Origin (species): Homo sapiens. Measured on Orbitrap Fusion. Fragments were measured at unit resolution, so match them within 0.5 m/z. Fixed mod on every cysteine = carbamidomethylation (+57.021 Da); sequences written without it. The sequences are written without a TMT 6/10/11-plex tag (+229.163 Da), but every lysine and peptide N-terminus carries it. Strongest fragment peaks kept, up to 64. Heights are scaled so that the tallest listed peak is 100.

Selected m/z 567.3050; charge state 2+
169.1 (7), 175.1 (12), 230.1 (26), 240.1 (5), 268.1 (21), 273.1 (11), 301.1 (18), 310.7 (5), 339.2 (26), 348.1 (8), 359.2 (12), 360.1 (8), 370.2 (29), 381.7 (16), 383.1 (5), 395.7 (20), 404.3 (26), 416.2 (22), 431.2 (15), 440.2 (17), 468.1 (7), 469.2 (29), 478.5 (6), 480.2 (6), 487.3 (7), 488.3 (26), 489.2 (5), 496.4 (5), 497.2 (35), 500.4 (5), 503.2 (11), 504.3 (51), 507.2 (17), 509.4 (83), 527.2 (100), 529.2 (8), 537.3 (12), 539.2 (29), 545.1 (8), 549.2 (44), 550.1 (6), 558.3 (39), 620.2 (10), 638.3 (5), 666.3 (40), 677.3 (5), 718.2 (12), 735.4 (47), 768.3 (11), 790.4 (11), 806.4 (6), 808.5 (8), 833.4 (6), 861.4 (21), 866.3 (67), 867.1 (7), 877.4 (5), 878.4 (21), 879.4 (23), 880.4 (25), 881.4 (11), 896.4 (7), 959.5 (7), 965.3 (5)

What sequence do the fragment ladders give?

The neutral mass calculated from the precursor m/z 567.3050 and charge 2+ is 1132.595 Da.

Stepping through the y ions from the C-terminus, beginning from water plus a proton (19.018):
y1 175.1: +156.1 = R
y3 359.2: +184.1 = a gap that may be A + L/I, or P + S (this step gives no order)
y4 416.2: +57.0 = G
y5 529.2: +113.0 = L/I
y6 666.3: +137.1 = H
y? 833.4: +167.1 = an unread stretch
Step from the last y ion to MH+: 300.2 = A with the terminal +229.16

From a start of one proton (1.007), the b ions read from the N-terminal end:
b1 301.1: +300.1 = A with the terminal +229.16
b? 468.1: +167.0 = an unread stretch
b? 718.2: +250.1 = a gap that may be H + L/I, or S + Y (this step gives no order)
b? 959.5: +241.3 = a gap that may be L/I + Q (this step gives no order)
Whole peptide (MH+, less water) minus the last b ion: 156.1 = R

Putting the steps together: A<gap 167.0>HLG<gap 184.1>R. This is not a full sequence. Each L may be isoleucine.

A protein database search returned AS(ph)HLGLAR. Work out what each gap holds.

167.0 = S(ph) (calculated 166.998)
184.1 = LA (calculated 184.121)
Calculated mass 1132.596 Da; observed 1132.595 Da.

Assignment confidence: confident, 99%
Annotated peaks:
- 735.4: y7-H3PO4
- 666.3: y6
- 558.3: prec-H2O++
- 370.2: b2-H3PO4
- 339.2: b5-H3PO4++
- 416.2: y4
- 861.4: b7-H3PO4
- 395.7: b6-H3PO4++
- 301.1: b1
- 440.2: a2
- 507.2: b3-H3PO4
- 431.2: b7-H3PO4++
- 718.2: b4
- 359.2: y3
- 175.1: y1
- 273.1: a1
- 790.4: b6-H3PO4
- 620.2: b4-H3PO4
- 529.2: y5
- 959.5: b7
- 468.1: b2
- 833.4: y7
- 677.3: b5-H3PO4
- 310.7: b4-H3PO4++